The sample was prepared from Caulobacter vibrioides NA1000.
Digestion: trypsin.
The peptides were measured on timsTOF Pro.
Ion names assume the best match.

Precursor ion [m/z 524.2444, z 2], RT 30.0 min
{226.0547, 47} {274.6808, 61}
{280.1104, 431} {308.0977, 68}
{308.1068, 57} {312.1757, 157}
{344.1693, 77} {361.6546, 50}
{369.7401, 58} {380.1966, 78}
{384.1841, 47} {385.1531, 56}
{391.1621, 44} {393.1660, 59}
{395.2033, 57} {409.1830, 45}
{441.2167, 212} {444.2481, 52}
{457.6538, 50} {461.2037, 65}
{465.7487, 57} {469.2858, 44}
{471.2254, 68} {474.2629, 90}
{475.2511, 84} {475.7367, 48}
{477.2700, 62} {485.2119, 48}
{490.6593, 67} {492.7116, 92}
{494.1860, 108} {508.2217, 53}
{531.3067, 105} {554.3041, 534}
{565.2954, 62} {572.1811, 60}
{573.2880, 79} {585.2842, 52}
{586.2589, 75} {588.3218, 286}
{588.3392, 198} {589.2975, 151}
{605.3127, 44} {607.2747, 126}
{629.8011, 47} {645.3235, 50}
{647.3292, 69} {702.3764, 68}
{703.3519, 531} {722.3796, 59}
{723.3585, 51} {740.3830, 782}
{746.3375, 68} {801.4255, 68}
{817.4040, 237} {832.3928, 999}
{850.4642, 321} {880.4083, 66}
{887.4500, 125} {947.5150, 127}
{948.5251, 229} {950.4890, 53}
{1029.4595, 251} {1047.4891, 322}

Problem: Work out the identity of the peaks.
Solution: y2 +HR = 312.1757, y3 +E = 441.2167, y4 +L = 554.3041, y5 +W = 740.3830, y6 +F = 887.4500, b2 +C(+57.02)F = 308.1068, b3 +W = 494.1860, b4 +L = 607.2747, y5-H2O = 722.3796, y5-NH3 = 723.3585, a2 = 280.1104, precursor = 1047.4891

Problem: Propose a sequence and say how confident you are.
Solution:
  C(+57.02)FWLEHR	high, 99%

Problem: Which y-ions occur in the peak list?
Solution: y2, y3, y4, y5 and y6.

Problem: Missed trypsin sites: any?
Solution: Zero missed sites.

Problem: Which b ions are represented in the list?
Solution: b2, b3 and b4.

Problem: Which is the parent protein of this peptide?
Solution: ATP-binding protein Uup (uup, Q45978), residues 187 to 193.